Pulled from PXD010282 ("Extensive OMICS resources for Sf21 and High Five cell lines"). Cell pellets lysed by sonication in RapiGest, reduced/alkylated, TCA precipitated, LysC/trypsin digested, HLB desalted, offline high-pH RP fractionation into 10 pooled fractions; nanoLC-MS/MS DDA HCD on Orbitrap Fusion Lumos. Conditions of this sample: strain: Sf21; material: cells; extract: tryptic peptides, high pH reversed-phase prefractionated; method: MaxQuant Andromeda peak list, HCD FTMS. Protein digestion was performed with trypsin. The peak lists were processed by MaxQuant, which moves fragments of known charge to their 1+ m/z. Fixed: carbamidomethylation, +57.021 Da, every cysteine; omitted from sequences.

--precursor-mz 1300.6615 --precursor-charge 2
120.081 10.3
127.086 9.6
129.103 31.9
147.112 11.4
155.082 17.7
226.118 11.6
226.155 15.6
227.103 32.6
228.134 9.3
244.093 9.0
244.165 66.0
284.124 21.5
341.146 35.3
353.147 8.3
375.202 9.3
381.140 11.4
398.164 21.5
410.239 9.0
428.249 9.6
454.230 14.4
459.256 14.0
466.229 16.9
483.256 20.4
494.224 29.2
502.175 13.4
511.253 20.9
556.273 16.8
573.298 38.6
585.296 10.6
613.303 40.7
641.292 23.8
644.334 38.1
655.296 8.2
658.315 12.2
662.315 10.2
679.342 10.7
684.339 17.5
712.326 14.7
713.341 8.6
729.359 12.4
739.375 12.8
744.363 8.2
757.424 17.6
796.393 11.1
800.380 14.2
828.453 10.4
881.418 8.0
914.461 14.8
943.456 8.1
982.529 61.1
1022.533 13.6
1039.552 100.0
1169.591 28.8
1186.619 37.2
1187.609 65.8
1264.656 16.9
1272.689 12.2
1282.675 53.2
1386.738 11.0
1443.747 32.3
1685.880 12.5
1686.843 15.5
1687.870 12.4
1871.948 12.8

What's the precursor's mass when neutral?
Take the m/z, subtract 1.00728, multiply what remains by 2, and you get 2599.308 Da.

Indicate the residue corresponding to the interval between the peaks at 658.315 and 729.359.
Between the peaks lies a gap of 71.044, matching alanine (A), for which the residue mass is 71.037.

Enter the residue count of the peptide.
It has 26 residues.

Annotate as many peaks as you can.
147.112: y_1 +K
244.165: y_2 +P
459.256: y_4 +SQ
573.298: y_5 +N
644.334: y_6 +A
757.424: y_7 +L
828.453: y_8 +A
982.529: y_10 +PG
1039.552: y_11 +G
1186.619: y_12 +F
1386.738: y_14 +SI
1443.747: y_15 +G
1685.880: y_17 +NQ
1871.948: y_19 +SV
155.082: b_2 +GP
284.124: b_3 +E
398.164: b_4 +N
511.253: b_5 +L
658.315: b_6 +F
729.359: b_7 +A
129.103: y_1-H2O
226.155: y_2-H2O
556.273: y_5-NH3
1022.533: y_11-NH3
1169.591: y_12-NH3
1282.675: y_13-NH3
381.140: b_4-NH3
494.224: b_5-NH3
641.292: b_6-NH3
712.326: b_7-NH3
127.086: a_2
483.256: a_5
226.118: QP internal
227.103: PE internal
228.134: NL internal
244.093: EN internal
341.146: PEN internal
375.202: NLF internal
410.239: PGALA internal
454.230: PENL internal
120.081: imm F

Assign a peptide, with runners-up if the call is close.
GPENLFASVNQGSIFGPGALANSQPK
Assignment confidence: 99%
Lower-ranked matches: none

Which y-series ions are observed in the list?
y1, y2, y4, y5, y6, y7, y8, y10, y11, y12, y14, y15, y17 and y19.

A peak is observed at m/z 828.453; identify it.
At m/z 828.453 the ion is y_8, which denotes the last 8 residues (ALANSQPK), charge 1+.

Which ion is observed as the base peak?
The ion observed at m/z 1039.552 is y_11. It represents the last 11 residues (GPGALANSQPK), charge 1+.